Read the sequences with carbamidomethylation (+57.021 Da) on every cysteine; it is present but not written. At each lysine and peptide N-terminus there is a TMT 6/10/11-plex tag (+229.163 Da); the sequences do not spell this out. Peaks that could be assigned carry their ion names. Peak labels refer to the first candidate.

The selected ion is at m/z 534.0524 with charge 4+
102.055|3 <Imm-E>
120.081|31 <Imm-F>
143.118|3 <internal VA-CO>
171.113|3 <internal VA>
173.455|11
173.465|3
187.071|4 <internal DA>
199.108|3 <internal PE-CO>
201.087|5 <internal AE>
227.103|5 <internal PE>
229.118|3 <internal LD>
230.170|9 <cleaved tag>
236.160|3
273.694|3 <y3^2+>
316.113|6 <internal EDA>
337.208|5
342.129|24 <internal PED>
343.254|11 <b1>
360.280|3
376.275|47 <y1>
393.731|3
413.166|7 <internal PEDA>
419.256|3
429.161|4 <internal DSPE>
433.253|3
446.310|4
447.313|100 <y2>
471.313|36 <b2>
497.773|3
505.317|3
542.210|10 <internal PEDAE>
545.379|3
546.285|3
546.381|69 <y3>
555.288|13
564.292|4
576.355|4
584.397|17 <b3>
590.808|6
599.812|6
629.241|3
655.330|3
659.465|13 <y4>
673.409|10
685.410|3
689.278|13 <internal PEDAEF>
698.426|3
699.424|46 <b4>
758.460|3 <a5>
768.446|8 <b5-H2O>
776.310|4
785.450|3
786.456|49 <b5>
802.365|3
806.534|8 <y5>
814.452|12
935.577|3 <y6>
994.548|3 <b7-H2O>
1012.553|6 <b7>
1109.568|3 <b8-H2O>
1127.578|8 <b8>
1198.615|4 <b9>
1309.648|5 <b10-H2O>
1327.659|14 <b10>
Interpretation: LQLDSPEDAEFIVAK [99%]
PTMs: only the fixed ones | Formula: C91[13C]8H159N19[15N]2O30 | Calculated mass: 2132.1771 Da | Intensity explained: 82% | Source protein: 26S proteasome non-ATPase regulatory subunit 3 (PSMD3, O43242) | Residues: 426-440 | Precursor neutral mass: 2132.180 Da

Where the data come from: Biological source: Homo sapiens. Experimental condition: material: sperm from semen; clinical group: normal. Proteolysis: trypsin. Instrument and fragmentation method: Orbitrap Fusion, HCD.